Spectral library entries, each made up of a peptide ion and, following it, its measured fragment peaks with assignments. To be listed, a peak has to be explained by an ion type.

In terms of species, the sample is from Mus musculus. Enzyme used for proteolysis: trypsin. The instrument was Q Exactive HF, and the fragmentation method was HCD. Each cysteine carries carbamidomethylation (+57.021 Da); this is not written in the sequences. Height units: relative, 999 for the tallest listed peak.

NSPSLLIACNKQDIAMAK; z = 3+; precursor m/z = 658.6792
1249.606,280 y11
1178.562,161 y10
1019.536,137 y9 13C
1018.536,108 y9
904.492,168 y8
886.482,232 y8-H2O
776.402,231 y7
758.385,116 y7-H2O
648.340,166 y6
533.313,260 y5
443.742,121 y8-H2O++
420.228,345 y4
411.261,468 int PSLL
349.191,297 y3
314.208,309 int SLL
298.176,728 int PSL
280.166,549 int PSL-H2O
218.150,529 y2
202.082,301 b2
201.124,467 y2-NH3
200.140,135 y2-H2O
174.088,672 a2
147.113,472 y1
133.043,174 imm C(cam)
130.087,467 y1-NH3
129.103,999 y1-H2O
How sure: confident, 99%

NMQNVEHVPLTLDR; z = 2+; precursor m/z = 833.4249
1292.700,118 y11
1178.655,129 y10
1079.587,382 y9
1061.575,51 y9-H2O
952.433,85 b8
950.543,407 y8
924.438,65 a8
853.363,145 b7
825.370,83 a7
813.483,210 y7
714.416,999 y6
697.391,56 y6-NH3
587.263,72 b5
504.279,58 y4
488.194,119 b4
403.230,49 y3
374.150,194 b3
366.177,60 int VEH
357.123,51 b3-NH3
267.109,64 int EH
246.090,149 b2
243.109,93 int QN
237.135,68 int HV
229.119,62 int VE
218.096,153 a2
215.140,75 int LT
209.140,71 int HV-CO
201.124,76 int VE-CO
197.129,50 int VP
175.119,671 y1
158.093,73 y1-NH3
110.072,144 imm H
How sure: confident, 99%

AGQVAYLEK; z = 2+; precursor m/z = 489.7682
907.489,70 y8
833.443,95 y7-NH3
722.409,372 y6
623.341,664 y5
552.304,395 y4
477.236,73 int AYLE
416.732,107 y7-H2O++
406.198,76 int YLE
389.240,500 y3
348.192,144 int AYL
334.177,255 int VAY
277.155,153 int YL
276.156,439 y2
258.145,588 y2-H2O
257.125,372 b3
249.160,203 int YL-CO
243.134,138 int LE
235.108,339 int AY
229.130,130 a3
228.135,390 int QV
215.140,88 int LE-CO
207.113,245 int AY-CO
200.140,217 int QV-CO
186.088,369 int GQ
171.113,103 int VA
158.093,107 int GQ-CO
147.113,821 y1
143.118,66 int VA-CO
136.076,909 imm Y
130.087,536 y1-NH3
129.103,999 y1-H2O
129.066,547 b2
How sure: confident, 99%